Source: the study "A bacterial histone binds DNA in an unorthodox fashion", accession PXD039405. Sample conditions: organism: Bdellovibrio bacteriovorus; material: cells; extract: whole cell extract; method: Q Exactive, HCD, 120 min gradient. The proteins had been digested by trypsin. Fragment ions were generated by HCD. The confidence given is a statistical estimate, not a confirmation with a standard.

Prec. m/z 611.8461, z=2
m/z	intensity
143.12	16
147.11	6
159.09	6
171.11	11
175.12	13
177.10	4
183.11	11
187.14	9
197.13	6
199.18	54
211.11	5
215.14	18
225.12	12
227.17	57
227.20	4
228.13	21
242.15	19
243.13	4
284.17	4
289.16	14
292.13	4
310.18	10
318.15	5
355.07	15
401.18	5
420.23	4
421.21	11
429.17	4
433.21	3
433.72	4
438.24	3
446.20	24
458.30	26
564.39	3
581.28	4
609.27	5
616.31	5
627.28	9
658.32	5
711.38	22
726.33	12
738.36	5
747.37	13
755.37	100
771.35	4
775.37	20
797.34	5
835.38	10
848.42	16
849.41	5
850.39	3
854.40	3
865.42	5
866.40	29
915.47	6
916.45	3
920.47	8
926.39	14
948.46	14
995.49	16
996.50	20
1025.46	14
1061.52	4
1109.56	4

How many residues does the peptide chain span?
10 residues in total.

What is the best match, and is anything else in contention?
LLIQPGYQYK 0.99

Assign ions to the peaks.
147.11 [y1], 199.18 [a2], 227.17 [b2], 310.18 [y2], 318.15 [int(PGY)], 420.23 [y3-H2O], 421.21 [y3-NH3], 438.24 [y3], 446.20 [int(QPGY)], 658.32 [y5], 755.37 [y6], 866.40 [y7-NH3]

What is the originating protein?
tRNA preQ1(34) S-adenosylmethionine ribosyltransferase-isomerase QueA (B9G79_08005, A0A1Z3N7U5, Bdellovibrio bacteriovorus), residues 274 to 283.